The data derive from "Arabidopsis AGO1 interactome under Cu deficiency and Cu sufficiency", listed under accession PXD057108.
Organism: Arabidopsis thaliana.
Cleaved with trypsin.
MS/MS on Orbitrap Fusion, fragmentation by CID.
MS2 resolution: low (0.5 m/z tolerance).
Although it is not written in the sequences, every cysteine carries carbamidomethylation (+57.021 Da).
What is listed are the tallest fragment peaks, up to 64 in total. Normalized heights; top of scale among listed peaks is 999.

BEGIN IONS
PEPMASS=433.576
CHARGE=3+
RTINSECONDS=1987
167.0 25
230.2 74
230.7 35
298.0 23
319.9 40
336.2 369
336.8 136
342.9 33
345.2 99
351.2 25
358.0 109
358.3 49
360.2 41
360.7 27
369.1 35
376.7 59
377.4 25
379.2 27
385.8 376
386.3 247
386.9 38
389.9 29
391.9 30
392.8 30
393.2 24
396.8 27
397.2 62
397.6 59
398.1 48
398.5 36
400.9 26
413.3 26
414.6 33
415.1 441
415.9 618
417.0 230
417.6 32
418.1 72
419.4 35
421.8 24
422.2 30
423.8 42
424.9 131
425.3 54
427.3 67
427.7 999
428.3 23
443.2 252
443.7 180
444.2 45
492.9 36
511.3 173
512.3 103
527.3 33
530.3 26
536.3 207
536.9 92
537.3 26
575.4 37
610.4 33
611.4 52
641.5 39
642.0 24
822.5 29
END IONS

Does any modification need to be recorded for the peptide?
Negative.

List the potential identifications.
QVSVDVPDVKGR (confidence 99%)

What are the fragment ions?
427.7 = prec-H2O³⁺ | 385.8 = y7²⁺ | 336.2 = y6²⁺ | 443.2 = y8²⁺ | 536.3 = y10²⁺ | 511.3 = b5-H2O | 358.0 = y10³⁺ | 360.2 = y3 | 492.9 = y9²⁺